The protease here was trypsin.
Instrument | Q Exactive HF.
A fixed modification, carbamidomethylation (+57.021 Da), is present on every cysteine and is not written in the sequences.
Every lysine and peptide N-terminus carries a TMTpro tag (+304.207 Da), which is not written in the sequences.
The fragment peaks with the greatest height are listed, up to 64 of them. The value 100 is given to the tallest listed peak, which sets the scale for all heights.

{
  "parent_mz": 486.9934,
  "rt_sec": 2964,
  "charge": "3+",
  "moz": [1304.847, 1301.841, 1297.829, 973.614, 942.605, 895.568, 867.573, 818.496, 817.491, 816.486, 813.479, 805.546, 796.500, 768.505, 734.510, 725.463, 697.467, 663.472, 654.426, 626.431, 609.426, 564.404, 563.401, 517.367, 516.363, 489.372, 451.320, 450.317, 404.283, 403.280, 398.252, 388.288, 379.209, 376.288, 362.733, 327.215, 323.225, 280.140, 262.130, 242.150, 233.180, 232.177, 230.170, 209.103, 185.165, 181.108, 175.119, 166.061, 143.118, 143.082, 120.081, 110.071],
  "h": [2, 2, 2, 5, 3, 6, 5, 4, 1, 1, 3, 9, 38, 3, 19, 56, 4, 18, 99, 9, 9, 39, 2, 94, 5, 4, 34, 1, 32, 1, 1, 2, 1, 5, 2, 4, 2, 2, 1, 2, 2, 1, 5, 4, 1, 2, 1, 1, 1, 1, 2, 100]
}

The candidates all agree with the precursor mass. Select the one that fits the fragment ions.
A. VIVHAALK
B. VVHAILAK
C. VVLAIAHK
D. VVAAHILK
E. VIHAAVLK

E: VIHAAVLK. Matched b and y ion counts: 6 for A, 2 for B, 2 for C, 4 for D and 13 for E.

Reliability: secure
What each peak is: {"110.071": "immonium H", "654.426": "b3", "517.367": "b2", "725.463": "b4", "564.404": "y2", "796.500": "b5", "451.320": "y1", "404.283": "b1", "734.510": "y4", "663.472": "y3", "805.546": "y5", "626.431": "a3", "895.568": "b6", "376.288": "a1", "867.573": "a6", "697.467": "a4", "489.372": "a2", "209.103": "internal HA", "942.605": "y6", "768.505": "a5", "280.140": "internal HAA", "181.108": "internal HA-CO", "242.150": "internal AAV", "143.082": "internal AA", "403.280": "y5^2", "379.209": "internal HAAV"}